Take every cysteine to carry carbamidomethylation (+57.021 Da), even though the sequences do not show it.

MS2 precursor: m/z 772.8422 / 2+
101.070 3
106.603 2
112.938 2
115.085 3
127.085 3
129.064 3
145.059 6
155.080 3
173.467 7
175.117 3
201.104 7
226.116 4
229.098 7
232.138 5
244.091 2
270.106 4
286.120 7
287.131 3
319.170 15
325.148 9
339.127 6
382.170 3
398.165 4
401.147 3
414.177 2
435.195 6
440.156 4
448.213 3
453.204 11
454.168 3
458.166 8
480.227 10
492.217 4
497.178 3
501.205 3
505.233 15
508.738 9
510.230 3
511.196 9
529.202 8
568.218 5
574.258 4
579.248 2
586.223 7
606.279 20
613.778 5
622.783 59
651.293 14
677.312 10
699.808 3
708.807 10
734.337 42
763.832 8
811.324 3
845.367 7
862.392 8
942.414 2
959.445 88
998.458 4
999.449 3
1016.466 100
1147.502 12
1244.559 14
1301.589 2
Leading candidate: GAN[Deamidated]GPMGPQGATGESGR (confidence 0.99)
Molecular formula: C60H97N21O25S
Explained intensity: 88%
Bonds covered: 15 of 16
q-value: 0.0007
Precursor neutral mass: 1543.670 Da
Peak labels:
101.070 3 a(2)
106.603 2 ?
112.938 2 ?
115.085 3 ?
127.085 3 GP-CO internal
129.064 3 b(2)
145.059 6 SG internal
155.080 3 GP internal
173.467 7 ?
175.117 3 y(1)
201.104 7 PM-CO internal
226.116 4 PQ internal
229.098 7 PM internal
232.138 5 y(2)
244.091 2 b(3)
270.106 4 N[Deamidated]GP internal
286.120 7 GPM internal
287.131 3 GATG internal
319.170 15 y(3)
325.148 9 ?
339.127 6 ?
382.170 3 ?
398.165 4 b(5)
401.147 3 N[Deamidated]GPM internal
414.177 2 MGPQ internal
435.195 6 ?
440.156 4 ?
448.213 3 y(4)
453.204 11 ?
454.168 3 ?
458.166 8 ?
480.227 10 y(10)++
492.217 4 ?
497.178 3 ?
501.205 3 a(6)
505.233 15 y(5)
508.738 9 y(11)++
510.230 3 ?
511.196 9 b(6)-H2O
529.202 8 b(6)
568.218 5 b(7)-H2O
574.258 4 y(12)++
579.248 2 ?
586.223 7 b(7)
606.279 20 y(6)
613.778 5 y(13)-H2O++
622.783 59 y(13)++
651.293 14 y(14)++
677.312 10 y(7)
699.808 3 y(15)-H2O++
708.807 10 y(15)++
734.337 42 y(8)
763.832 8 precursor-H2O++
811.324 3 ?
845.367 7 y(9)-NH3
862.392 8 y(9)
942.414 2 y(10)-NH3
959.445 88 y(10)
998.458 4 y(11)-H2O
999.449 3 y(11)-NH3
1016.466 100 y(11)
1147.502 12 y(12)
1244.559 14 y(13)
1301.589 2 y(14)

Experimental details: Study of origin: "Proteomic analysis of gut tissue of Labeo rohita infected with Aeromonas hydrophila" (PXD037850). Source organism: Labeo rohita. The sample: material: intestine tissue; treatment: vehicle (PBS injection); time: 48 hours post infection. The protein sample was treated with trypsin for digestion. MS/MS on Orbitrap Fusion, fragmentation by HCD.